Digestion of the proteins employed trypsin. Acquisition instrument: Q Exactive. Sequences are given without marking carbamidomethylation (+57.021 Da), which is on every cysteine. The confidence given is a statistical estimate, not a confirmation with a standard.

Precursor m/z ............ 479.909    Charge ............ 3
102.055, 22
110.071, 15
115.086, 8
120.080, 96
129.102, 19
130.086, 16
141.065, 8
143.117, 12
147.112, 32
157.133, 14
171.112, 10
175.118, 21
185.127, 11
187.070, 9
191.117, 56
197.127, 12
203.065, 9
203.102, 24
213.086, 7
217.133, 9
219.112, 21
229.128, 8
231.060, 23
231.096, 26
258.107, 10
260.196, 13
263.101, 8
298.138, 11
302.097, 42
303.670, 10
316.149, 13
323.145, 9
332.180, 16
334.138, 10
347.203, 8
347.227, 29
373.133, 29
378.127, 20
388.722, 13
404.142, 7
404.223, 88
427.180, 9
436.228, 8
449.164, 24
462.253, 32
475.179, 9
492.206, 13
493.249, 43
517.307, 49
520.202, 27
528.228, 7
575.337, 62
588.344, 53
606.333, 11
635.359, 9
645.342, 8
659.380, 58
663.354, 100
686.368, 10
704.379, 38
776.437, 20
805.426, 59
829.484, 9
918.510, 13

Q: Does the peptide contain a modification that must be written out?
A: The answer is no.

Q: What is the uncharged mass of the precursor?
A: Multiplying (m/z − 1.00728) by 3 gives a neutral mass of 1436.705 Da.

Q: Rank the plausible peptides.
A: AFDDAITELDSIK, 99%

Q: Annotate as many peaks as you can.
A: 102.055 Imm-E | 120.080 Imm-F | 129.102 y1-H2O | 130.086 y1-NH3 | 147.112 y1 | 191.117 a2 | 219.112 b2 | 260.196 y2 | 298.138 internal-LDS-H2O | 302.097 internal-DDA | 316.149 internal-LDS | 334.138 b3 | 347.227 y3 | 378.127 internal-FDD | 449.164 b4 | 462.253 y4 | 492.206 a5 | 520.202 b5 | 575.337 y5 | 686.368 y6-H2O | 704.379 y6 | 805.426 y7 | 918.510 y8

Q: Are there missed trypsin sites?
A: Zero missed sites.